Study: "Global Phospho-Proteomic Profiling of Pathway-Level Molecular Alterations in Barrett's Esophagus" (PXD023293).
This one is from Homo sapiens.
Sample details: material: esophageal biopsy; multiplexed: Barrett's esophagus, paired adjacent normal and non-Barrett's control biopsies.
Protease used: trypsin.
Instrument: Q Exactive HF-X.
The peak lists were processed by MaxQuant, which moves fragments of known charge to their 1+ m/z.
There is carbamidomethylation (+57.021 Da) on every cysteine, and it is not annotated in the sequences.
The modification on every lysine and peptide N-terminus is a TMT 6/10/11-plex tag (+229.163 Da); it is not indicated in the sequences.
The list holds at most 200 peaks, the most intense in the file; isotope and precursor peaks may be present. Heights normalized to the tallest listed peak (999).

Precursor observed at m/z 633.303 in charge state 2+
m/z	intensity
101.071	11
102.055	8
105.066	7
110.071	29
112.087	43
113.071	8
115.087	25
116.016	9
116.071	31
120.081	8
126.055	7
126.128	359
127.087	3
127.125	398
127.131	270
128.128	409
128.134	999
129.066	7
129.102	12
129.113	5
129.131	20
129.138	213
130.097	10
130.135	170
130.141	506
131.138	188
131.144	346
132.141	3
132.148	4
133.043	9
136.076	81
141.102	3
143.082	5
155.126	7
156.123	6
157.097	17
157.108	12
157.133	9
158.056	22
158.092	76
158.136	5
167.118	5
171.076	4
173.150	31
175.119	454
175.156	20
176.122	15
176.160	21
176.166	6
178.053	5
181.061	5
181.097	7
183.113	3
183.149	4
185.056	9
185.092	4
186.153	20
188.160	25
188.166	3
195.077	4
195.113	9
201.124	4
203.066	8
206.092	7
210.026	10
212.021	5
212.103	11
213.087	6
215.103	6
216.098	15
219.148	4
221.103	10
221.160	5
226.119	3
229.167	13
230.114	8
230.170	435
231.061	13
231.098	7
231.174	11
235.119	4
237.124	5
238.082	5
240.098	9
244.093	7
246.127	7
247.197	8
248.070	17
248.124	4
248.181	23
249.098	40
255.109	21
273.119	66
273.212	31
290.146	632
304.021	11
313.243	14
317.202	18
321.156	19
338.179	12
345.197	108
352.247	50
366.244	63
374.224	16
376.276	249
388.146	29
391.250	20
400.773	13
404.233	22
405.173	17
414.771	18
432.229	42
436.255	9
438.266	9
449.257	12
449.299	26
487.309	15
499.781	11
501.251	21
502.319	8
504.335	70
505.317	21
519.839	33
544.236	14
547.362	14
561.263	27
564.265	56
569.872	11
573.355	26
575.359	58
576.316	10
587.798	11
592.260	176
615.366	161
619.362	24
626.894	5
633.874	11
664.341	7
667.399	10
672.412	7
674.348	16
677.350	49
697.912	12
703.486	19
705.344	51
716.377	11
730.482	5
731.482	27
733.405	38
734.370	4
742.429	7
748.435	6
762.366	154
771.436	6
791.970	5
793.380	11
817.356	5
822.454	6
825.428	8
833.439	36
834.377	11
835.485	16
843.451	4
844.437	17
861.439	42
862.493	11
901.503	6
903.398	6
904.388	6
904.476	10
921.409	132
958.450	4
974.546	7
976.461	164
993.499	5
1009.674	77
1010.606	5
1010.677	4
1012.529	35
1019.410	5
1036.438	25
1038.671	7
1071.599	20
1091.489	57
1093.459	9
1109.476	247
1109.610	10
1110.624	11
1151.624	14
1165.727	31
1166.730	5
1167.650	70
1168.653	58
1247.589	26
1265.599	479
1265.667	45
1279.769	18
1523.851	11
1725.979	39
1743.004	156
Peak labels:
- y1 +R, 175.119
- y2 +D, 290.146
- y3 +D, 405.173
- y5 +GV, 561.263
- y6 +I, 674.348
- y7 +C, 834.377
- y8 +S, 921.409
- b1 +D, 345.197
- b2 +S, 432.229
- b3 +C, 592.260
- b4 +I, 705.344
- b5 +G, 762.366
- b6 +V, 861.439
- b7 +D, 976.461
- b8 +D, 1091.489
- y1-H2O, 157.108
- y1-NH3, 158.092
- y2-NH3, 273.119
- y3-NH3, 388.146
- y5-NH3, 544.236
- y7-NH3, 817.356
- y8-H2O, 903.398
- y8-NH3, 904.388
- b7-H2O, 958.450
- a1, 317.202
- a2, 404.233
- a3, 564.265
- a4, 677.350
- a5, 734.370
- a6, 833.439
- p, 1265.599
- imm(R-NH3), 112.087
- imm(R), 129.113
- imm(C(cam)), 133.043
- intact tag, 230.170
- reporter, 126.128
- reporter, 127.125
- reporter, 127.131
- reporter, 128.128
- reporter, 128.134
- reporter, 129.131
- reporter, 129.138
- reporter, 130.135
- reporter, 130.141
- reporter, 131.138
- reporter, 131.144
- reporter M+1, 132.141
- reporter M+1, 132.148
- y1 M+1, 176.122
- intact tag M+1, 231.174
What it could be:
1) DSCIGVDDR	99%
Formula: C47[13C]4H85N14[15N]O20S
Bonds covered: 8 of 8
Organism: Homo sapiens
Precursor neutral mass: 1264.591 Da
Residues the ladder does not order: none